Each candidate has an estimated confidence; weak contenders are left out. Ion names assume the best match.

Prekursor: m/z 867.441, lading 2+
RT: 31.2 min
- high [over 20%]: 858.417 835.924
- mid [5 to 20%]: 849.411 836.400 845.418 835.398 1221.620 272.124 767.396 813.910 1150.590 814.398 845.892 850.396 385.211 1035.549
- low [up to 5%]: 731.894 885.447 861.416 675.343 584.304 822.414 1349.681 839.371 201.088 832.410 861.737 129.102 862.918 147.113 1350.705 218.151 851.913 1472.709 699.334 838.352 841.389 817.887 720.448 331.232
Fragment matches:
mz,ion
147.113,y1+
218.151,y2+
331.232,y3+
720.448,y7+
1035.549,y10+
1150.590,y11+
1221.620,y12+
1349.681,y13+
675.343,y13++
731.894,y14++
767.396,y15++
201.088,b2+
272.124,b3+
385.211,b4+
584.304,b6+
699.334,b7+
129.102,y1-H2O+
Candidates:
1. AEALQADAEDGKGFLAK [0.99]
Chemical formula: C75H120N20O27; Calculated monoisotopic mass: 1732.8632 Da; Matched intensity: 26%; Residues the ladder does not order: A1-E2, A8-D10, G11-F14

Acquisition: Sample conditions: run type: standard. For these spectra the fragmentation method was HCD. The peptides are synthetic standards.